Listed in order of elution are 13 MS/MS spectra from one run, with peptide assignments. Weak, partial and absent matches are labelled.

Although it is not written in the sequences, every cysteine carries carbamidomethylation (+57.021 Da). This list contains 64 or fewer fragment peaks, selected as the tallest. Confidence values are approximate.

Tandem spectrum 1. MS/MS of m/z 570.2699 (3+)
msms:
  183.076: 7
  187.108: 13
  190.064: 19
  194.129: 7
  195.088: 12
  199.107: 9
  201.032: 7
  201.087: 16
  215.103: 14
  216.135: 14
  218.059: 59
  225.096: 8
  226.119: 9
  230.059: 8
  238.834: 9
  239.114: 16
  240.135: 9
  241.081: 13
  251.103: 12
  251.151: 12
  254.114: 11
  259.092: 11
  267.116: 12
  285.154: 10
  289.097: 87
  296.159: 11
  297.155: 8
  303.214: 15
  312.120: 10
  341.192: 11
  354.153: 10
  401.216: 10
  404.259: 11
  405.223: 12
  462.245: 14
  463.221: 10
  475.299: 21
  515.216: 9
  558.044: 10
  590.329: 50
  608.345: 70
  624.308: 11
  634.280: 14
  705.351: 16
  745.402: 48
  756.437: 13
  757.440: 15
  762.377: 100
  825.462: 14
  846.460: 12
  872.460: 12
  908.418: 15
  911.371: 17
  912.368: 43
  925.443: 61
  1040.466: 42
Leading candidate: CGAEEAATATHGPLGHK as its M+2 isotope (85%)
Elemental formula: C70H111N23O25S; Intensity explained: 29%; Residues the ladder does not order: C1-G2, E4-A9, G12-L14, G15-K17
Identified fragments: 190.064: a2 | 218.059: b2 | 289.097: b3 | 341.192: y3 | 405.223: int. HGPL | 608.345: y6 | 745.402: y7 | 846.460: y8

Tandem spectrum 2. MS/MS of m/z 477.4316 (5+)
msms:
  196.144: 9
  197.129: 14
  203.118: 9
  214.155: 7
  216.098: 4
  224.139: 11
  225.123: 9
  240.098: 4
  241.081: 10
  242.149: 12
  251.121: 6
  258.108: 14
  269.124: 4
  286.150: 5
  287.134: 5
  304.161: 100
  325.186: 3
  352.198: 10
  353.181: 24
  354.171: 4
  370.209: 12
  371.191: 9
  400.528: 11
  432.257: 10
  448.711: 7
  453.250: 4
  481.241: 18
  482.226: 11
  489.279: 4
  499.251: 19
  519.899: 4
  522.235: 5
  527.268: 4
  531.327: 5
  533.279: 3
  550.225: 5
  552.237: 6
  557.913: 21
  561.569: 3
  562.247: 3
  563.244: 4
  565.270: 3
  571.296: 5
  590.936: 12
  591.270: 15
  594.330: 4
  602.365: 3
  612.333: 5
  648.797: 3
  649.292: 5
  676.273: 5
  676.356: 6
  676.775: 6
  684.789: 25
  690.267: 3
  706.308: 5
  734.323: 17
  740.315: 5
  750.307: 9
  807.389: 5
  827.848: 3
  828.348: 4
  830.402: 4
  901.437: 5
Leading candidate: QLQELVNENDRHRAEMDER as its M+1 isotope (98%)
Elemental formula: C95H156N34O36S; Intensity explained: 64%; Residues the ladder does not order: Q1-L2, E8-D10, H12-R13, A14-E15, M16-D17, E18-R19
Identified fragments: 214.155: a2 | 224.139: b2-H2O | 225.123: b2-NH3 | 240.098: int. QE-H2O | 242.149: b2 | 258.108: int. QE | 286.150: y2-H2O | 287.134: y2-NH3 | 304.161: y2 | 352.198: b3-H2O | 353.181: b3-NH3 | 370.209: b3 | 371.191: int. LQE | 400.528: y9+++ | 481.241: b4-H2O | 482.226: b4-NH3 | 499.251: b4 | 519.899: y12+++ | 522.235: y8++ | 550.225: y4 | 557.913: y13+++ | 590.936: y14+++ | 591.270: y14+++ M+1 | 594.330: b5-H2O | 612.333: b5 | 648.797: y10-H2O++ | 649.292: y10-NH3++ | 706.308: y11-NH3++ | 750.307: y6 | 827.848: y13-NH3++ | 828.348: y13-NH3++ M+1

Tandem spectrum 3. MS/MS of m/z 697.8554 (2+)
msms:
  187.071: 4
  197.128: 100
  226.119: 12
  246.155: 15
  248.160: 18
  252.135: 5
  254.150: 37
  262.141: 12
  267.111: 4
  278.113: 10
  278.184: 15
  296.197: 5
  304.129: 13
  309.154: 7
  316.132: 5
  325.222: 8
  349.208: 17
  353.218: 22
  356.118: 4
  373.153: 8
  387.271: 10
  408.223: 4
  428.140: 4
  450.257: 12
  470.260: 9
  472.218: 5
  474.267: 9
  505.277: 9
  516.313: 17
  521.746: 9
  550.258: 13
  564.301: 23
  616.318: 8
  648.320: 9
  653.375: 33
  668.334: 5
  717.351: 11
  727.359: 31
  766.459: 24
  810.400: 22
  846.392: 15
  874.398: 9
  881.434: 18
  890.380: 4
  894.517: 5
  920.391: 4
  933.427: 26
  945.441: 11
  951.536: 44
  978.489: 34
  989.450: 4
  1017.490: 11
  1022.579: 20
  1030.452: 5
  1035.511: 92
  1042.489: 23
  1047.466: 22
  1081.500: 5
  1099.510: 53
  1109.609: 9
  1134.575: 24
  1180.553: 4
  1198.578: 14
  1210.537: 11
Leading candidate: VPVGPAM[Oxidation]YNTTTK (75%)
Identified fragments: 197.128: b2 | 226.119: int. GPA | 248.160: y2 | 254.150: int. PVG | 278.184: b3-H2O | 296.197: b3 | 316.132: int. PAM[Oxidation] | 325.222: a4 | 349.208: y3 | 353.218: b4 | 373.153: int. GPAM[Oxidation] | 450.257: y4 | 521.746: y9++ | 550.258: y10++ | 564.301: y5 | 616.318: y12-CH4SO++ | 648.320: y12++ | 727.359: y6 | 810.400: y7-CH4SO | 874.398: y7 | 881.434: y8-CH4SO | 945.441: b9 | 978.489: y9-CH4SO | 1035.511: y10-CH4SO | 1042.489: y9 | 1081.500: y10-H2O | 1099.510: y10 | 1134.575: y11-CH4SO | 1198.578: y11

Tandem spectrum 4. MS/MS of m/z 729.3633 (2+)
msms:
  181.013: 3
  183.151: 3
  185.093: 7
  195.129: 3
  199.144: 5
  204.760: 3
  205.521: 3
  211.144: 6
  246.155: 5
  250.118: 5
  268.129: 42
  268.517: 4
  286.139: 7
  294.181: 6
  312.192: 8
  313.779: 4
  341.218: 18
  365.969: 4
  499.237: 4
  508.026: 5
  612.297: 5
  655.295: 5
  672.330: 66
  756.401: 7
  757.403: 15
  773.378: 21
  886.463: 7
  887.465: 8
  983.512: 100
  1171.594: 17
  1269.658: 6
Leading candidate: STPSTPLTPAEEAR as its M+1 isotope (85%)
Elemental formula: C61H101N17O24; Intensity explained: 76%; Residues the ladder does not order: S1-P3, S4-T5, P9-E12, A13-R14
Identified fragments: 183.151: int. PL-CO | 185.093: int. PS | 211.144: int. PL | 246.155: y2 | 268.129: b3-H2O | 286.139: b3 | 294.181: int. TPL-H2O | 312.192: int. TPL | 672.330: y6 | 773.378: y7 | 886.463: y8 | 887.465: y8 M+1 | 983.512: y9 | 1171.594: y11

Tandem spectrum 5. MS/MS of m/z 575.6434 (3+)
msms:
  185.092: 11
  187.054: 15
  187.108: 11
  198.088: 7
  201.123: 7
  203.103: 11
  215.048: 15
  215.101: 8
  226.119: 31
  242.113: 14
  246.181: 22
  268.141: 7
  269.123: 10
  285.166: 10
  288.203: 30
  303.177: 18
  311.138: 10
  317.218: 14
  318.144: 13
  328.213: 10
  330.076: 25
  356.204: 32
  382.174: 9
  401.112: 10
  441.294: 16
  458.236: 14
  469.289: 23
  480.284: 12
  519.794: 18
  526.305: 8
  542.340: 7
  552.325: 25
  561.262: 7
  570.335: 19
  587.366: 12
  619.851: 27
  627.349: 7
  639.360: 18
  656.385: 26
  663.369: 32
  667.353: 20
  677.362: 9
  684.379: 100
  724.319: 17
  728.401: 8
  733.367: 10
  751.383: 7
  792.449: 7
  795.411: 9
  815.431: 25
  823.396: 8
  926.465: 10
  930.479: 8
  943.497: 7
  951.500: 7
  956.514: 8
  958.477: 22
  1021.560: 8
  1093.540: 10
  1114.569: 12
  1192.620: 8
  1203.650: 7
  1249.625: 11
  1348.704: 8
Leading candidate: RQAITNPQSTFYAVK as its M+1 isotope (99%)
Elemental formula: C77H122N22O23; Intensity explained: 42%; Residues the ladder does not order: R1-Q2, V14-K15
Identified fragments: 246.181: y2 | 268.141: b2-NH3 | 285.166: b2 | 317.218: y3 | 328.213: a3 | 356.204: b3 | 382.174: int. FYA | 441.294: a4 | 469.289: b4 | 480.284: y4 | 542.340: a5 | 552.325: b5-H2O | 570.335: b5 | 627.349: y5 | 656.385: a6 | 667.353: b6-NH3 | 684.379: b6 | 728.401: y6 | 815.431: y7 | 926.465: y8-NH3 | 943.497: y8

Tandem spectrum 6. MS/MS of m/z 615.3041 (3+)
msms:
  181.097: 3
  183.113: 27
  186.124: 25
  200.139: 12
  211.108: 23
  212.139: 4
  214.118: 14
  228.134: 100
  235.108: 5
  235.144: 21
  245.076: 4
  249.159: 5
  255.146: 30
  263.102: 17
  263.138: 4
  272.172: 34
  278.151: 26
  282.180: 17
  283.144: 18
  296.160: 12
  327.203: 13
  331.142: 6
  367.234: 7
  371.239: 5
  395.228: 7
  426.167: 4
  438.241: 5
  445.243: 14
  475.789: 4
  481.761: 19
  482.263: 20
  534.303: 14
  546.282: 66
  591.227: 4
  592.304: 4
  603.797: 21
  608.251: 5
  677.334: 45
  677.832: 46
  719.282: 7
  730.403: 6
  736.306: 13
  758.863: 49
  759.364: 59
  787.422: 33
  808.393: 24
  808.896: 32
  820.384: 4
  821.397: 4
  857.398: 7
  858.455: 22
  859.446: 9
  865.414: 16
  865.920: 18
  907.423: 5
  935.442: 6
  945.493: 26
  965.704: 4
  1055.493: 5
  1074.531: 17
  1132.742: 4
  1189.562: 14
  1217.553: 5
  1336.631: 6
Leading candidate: INVYFDESAGGRYVPR as its M+1 isotope (85%)
Elemental formula: C83H123N23O25; Intensity explained: 79%; Residues the ladder does not order: A9-R12, P15-R16
Identified fragments: 186.124: y3++ | 200.139: a2 | 211.108: b2-NH3 | 214.118: int. NV | 228.134: b2 | 235.108: int. FD-CO | 235.144: int. VY-CO | 245.076: int. DE | 255.146: y2-NH3 | 263.102: int. FD | 263.138: int. VY | 272.172: y2 | 327.203: b3 | 371.239: y3 | 426.167: int. YFD | 438.241: y8++ | 481.761: y9++ | 482.263: y9++ M+1 | 534.303: y4 | 546.282: y10++ | 603.797: y11++ | 677.334: y12++ | 677.832: y12++ M+1 | 730.403: y6-NH3 | 758.863: y13++ | 759.364: y13++ M+1 | 787.422: y7-NH3 | 808.393: y14++ | 808.896: y14++ M+1 | 858.455: y8-NH3 | 865.414: y15++ | 865.920: y15++ M+1 | 945.493: y9-NH3 | 1074.531: y10-NH3 | 1189.562: y11-NH3 | 1336.631: y12-NH3

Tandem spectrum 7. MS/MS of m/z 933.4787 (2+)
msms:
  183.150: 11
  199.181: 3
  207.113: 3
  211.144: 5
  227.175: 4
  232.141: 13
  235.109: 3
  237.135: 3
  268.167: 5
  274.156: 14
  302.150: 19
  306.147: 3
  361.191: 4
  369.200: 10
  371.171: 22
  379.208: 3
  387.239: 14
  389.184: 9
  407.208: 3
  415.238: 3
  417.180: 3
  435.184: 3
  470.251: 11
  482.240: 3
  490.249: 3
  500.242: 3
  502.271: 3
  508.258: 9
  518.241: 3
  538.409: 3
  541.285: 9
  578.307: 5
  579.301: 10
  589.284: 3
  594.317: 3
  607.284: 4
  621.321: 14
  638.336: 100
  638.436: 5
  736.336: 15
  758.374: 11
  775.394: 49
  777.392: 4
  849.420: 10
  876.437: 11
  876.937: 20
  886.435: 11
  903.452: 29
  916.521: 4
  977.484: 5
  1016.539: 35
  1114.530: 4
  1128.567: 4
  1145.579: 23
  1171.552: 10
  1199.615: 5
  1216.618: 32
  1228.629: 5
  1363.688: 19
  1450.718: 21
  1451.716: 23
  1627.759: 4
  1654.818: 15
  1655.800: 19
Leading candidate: LPGFSFAELQHPATHGR as its M+1 isotope (99%)
Elemental formula: C85H125N25O23; Intensity explained: 74%; Residues the ladder does not order: G16-R17
Identified fragments: 183.150: a2 | 207.113: int. FS-CO | 211.144: b2 | 232.141: y2 | 235.109: int. FS | 268.167: b3 | 302.150: int. PGF | 306.147: int. SFA | 369.200: y3 | 379.208: int. LQH | 387.239: a4 | 389.184: int. PGFS | 407.208: int. HPAT | 415.238: b4 | 435.184: int. SFAE | 470.251: y4 | 502.271: b5 | 541.285: y5 | 607.284: int. PGFSFA | 638.336: y6 | 758.374: y7-NH3 | 775.394: y7 | 849.420: b8 | 876.437: y16++ | 876.937: y16++ M+1 | 886.435: y8-NH3 | 903.452: y8 | 1016.539: y9 | 1128.567: y10-NH3 | 1145.579: y10 | 1216.618: y11 | 1363.688: y12 | 1450.718: y13 | 1451.716: y13 M+1 | 1654.818: y15

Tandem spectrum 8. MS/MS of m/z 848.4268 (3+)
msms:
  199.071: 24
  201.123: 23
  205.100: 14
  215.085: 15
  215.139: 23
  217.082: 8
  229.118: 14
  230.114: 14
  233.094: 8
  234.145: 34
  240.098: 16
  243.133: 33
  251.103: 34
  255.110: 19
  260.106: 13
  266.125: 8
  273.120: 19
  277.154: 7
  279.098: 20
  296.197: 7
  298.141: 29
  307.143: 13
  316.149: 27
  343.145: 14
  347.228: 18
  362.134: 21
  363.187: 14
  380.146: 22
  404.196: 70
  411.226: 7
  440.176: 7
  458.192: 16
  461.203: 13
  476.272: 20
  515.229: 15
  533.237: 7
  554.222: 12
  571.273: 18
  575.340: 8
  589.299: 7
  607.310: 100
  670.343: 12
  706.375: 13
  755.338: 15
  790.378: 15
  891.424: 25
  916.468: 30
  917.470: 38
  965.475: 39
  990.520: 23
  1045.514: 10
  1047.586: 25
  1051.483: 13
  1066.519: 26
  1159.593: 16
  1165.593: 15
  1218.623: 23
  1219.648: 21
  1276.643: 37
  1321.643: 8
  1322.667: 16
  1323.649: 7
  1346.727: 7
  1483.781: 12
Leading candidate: MTQQENAAALHQEVSSLQVELSK as its M+2 isotope (80%) or MTQQEN[Deamidated]AAALHQEVSSLQVELSK as its M+1 isotope (5%)
Identified fragments, taking the likeliest candidate: 205.100: a2 | 215.085: b2-H2O | 233.094: b2 | 234.145: y2 | 343.145: b3-H2O | 347.228: y3 | 476.272: y4 | 575.340: y5 | 1346.727: y12 | 1483.781: y13

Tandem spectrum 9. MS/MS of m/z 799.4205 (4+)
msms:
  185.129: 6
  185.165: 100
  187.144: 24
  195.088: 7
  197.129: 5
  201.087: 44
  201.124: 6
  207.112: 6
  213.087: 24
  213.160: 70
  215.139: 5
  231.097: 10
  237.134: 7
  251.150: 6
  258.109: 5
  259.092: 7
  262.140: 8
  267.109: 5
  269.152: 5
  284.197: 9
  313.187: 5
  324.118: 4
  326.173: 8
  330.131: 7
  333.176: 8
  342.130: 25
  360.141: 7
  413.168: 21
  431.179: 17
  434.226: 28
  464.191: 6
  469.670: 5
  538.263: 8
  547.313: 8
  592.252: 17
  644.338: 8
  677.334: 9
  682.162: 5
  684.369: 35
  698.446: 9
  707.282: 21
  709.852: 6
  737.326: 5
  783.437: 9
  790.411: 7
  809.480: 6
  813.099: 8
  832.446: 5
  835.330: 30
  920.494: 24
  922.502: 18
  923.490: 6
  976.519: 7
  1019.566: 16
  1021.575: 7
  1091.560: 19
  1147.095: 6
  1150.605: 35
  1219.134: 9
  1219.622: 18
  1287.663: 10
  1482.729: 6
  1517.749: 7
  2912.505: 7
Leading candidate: VLAEETLPDELRTPIVEHMVHVHLTADK as its M+2 isotope (90%)
Elemental formula: C141H230N38O44S; Intensity explained: 67%; Residues the ladder does not order: V1-L2, E4-L7, P8-E17, D27-K28
Identified fragments: 185.129: int. LA | 185.165: a2 | 187.144: int. TL-CO | 197.129: int. TL-H2O | 201.087: int. AE | 213.087: int. PD | 213.160: b2 | 215.139: int. TL | 231.097: int. ET | 237.134: int. VH | 251.150: int. HL | 259.092: int. EE | 262.140: y2 | 267.109: int. EH | 284.197: b3 | 324.118: int. PDE-H2O | 326.173: int. LPD | 330.131: int. AEE | 333.176: y3 | 342.130: int. PDE | 360.141: int. EET | 431.179: int. AEET | 434.226: y4 | 547.313: y5 | 644.338: y11++ | 684.369: y6 | 783.437: y7 | 813.099: y21+++ | 920.494: y8 | 1019.566: y9 | 1150.605: y10 | 1219.134: y21++ | 1287.663: y11

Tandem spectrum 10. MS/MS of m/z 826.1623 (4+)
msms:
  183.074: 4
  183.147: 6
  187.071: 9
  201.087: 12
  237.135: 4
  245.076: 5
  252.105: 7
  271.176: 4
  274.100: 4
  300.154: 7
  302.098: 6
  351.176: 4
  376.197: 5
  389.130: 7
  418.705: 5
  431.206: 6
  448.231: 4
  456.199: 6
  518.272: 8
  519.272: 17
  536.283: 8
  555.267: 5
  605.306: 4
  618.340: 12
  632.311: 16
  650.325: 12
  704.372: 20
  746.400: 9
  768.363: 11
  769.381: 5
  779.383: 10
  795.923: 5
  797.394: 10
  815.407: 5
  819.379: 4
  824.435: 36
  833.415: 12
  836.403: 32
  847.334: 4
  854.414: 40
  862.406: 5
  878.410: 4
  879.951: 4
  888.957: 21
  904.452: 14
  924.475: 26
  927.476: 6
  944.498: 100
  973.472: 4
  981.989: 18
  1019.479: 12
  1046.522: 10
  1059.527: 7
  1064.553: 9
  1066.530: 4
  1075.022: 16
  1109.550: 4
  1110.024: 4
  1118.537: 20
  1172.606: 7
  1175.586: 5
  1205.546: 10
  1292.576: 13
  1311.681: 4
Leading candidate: EAVVHNFGPLSGEDAEGYVRLDPTQVACLR as its M+2 isotope (99%)
Elemental formula: C143H223N41O47S; Intensity explained: 76%; Residues the ladder does not order: E1-A2, V4-H5, P9-L10, G12-E13, Y18-R20, P23-T24, C28-R30
Identified fragments: 183.074: b2-H2O | 187.071: int. GE | 201.087: b2 | 237.135: int. VH | 245.076: int. ED | 271.176: y2-NH3 | 300.154: b3 | 302.098: int. GED | 351.176: int. VHN | 389.130: int. SGED | 418.705: b8-H2O++ | 431.206: y3-NH3 | 448.231: y3 | 456.199: int. HNFG | 518.272: b5-H2O | 519.272: y4 | 536.283: b5 | 618.340: y5 | 632.311: b6-H2O | 650.325: b6 | 746.400: y6 | 779.383: b7-H2O | 795.923: y13++ | 797.394: b7 | 824.435: y14++ | 836.403: b8-H2O | 854.414: b8 | 879.951: y15-H2O++ | 888.957: y15++ | 924.475: y16++ | 927.476: y8-NH3 | 944.498: y8 | 973.472: y17-NH3++ | 981.989: y17++ | 1059.527: y9 | 1064.553: b10 | 1075.022: y19++ | 1110.024: y20-NH3++ | 1118.537: y20++ | 1172.606: y10 | 1311.681: y11-NH3

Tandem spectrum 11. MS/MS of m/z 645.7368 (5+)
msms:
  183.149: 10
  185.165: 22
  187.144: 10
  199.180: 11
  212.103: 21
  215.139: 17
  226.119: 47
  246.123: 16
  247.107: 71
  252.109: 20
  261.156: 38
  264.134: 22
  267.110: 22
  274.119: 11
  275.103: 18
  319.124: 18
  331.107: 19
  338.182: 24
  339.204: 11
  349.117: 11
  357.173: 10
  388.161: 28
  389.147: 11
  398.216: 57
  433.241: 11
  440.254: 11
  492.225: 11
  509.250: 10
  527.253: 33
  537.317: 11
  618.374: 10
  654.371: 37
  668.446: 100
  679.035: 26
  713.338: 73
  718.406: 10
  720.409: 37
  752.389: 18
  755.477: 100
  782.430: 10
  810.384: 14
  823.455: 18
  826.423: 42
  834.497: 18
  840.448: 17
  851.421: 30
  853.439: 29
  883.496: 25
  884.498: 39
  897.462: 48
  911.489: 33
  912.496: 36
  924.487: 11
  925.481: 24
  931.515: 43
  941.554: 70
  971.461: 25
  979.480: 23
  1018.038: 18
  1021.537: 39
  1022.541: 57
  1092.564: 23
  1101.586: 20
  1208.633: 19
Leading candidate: QYNPQLTFKPNVRPGVPNFEALWEHNK as its M+1 isotope (55%)
Identified fragments: 261.156: y2 | 264.134: y4++ | 274.119: b2-H2O | 275.103: b2-NH3 | 339.204: int. PQL | 357.173: y5++ | 388.161: b3-H2O | 389.147: b3-NH3 | 398.216: y3 | 440.254: int. PQLT | 509.250: y4-H2O | 527.253: y4 | 713.338: y5 | 826.423: y6 | 897.462: y7 | 911.489: b16-H2O++

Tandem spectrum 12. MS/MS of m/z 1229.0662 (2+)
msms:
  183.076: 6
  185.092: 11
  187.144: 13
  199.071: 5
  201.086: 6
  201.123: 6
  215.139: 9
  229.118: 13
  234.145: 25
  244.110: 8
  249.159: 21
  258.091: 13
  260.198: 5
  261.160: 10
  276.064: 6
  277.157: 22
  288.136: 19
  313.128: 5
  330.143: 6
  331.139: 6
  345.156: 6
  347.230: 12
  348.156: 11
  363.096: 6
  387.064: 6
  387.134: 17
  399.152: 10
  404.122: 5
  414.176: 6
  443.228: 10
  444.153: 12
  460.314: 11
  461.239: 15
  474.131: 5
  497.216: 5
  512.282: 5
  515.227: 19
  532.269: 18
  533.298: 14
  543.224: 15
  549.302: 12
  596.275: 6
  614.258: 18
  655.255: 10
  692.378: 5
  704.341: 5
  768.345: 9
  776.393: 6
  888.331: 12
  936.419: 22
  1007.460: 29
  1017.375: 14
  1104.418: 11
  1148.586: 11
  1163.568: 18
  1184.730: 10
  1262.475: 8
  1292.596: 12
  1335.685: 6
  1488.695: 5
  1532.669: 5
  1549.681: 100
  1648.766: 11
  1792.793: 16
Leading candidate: IYTTWGSVPCEGVACNESWLK (98%)
Elemental formula: C109H161N27O34S2; Intensity explained: 49%; Residues the ladder does not order: I1-Y2, T3-W5, G6-S7, P9-C10, G12-V13, N16-E17, S18-W19, L20-K21
Identified fragments: 249.159: a2 | 260.198: y2 | 277.157: b2 | 313.128: int. WGS-H2O | 331.139: int. WGS | 345.156: int. TWG | 387.134: int. PCE | 404.122: int. CNE | 444.153: int. PCEG | 461.239: b4-H2O | 533.298: y4 | 543.224: int. PCEGV | 614.258: int. PCEGVA | 704.341: b6-H2O | 776.393: y6 | 936.419: y7 | 1007.460: y8 | 1163.568: y10 | 1292.596: y11 | 1532.669: y13-NH3 | 1549.681: y13 | 1648.766: y14 | 1792.793: y16

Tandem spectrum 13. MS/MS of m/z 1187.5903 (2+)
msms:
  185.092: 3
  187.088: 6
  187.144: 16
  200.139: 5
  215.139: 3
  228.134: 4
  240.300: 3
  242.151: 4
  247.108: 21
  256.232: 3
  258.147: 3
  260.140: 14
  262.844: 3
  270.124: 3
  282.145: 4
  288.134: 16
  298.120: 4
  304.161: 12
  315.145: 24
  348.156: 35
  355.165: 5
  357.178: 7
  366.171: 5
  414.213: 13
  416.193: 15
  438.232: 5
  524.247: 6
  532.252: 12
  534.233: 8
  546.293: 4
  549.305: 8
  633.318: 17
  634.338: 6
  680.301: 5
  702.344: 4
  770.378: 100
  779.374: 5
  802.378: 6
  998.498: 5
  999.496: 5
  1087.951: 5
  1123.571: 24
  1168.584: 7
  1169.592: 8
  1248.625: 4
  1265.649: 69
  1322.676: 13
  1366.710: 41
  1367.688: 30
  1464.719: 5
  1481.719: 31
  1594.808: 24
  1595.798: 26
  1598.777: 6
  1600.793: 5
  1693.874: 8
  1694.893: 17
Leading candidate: YTTWQVIDTPGILDHSLEER as its M+1 isotope (99%)
Elemental formula: C106H161N27O35; Intensity explained: 72%; Residues the ladder does not order: Y1-T3, W4-Q5, G11-I12, L13-D14, L17-E18, E19-R20
Identified fragments: 200.139: int. QV-CO | 228.134: int. QV | 247.108: b2-H2O | 260.140: int. TW-CO | 270.124: int. TW-H2O | 288.134: int. TW | 304.161: y2 | 315.145: int. WQ | 348.156: b3-H2O | 366.171: b3 | 414.213: int. WQV | 416.193: int. TWQ | 534.233: b4-H2O | 546.293: y4 | 633.318: y5 | 680.301: b5 | 770.378: y6 | 779.374: b6 | 998.498: y8 | 999.496: y8 M+1 | 1168.584: y10 | 1169.592: y10 M+1 | 1248.625: y11-NH3 | 1265.649: y11 | 1366.710: y12 | 1464.719: y13-NH3 | 1481.719: y13 | 1594.808: y14 | 1595.798: y14 M+1 | 1693.874: y15

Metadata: The sample was sourced from Leishmania mexicana MHOM/GT/2001/U1103. Promastigotes extracted with 1% octylglucoside, then 1M NaCl; flagellar skeletons purified by sucrose gradient centrifugation; FASP tryptic digestion; LC-MS/MS on Q Exactive; label-free quantitation (SINQ). Sample details: strain: MHOM/GT/2001/U1103 Cas9 T7; material: flagellar skeletons (axonemes) of promastigotes; genotype: parental (Cas9 T7); extract: detergent- and salt-insoluble flagellar skeleton fraction. Protein cleavage by trypsin. Recorded with HCD fragmentation (instrument: Q Exactive).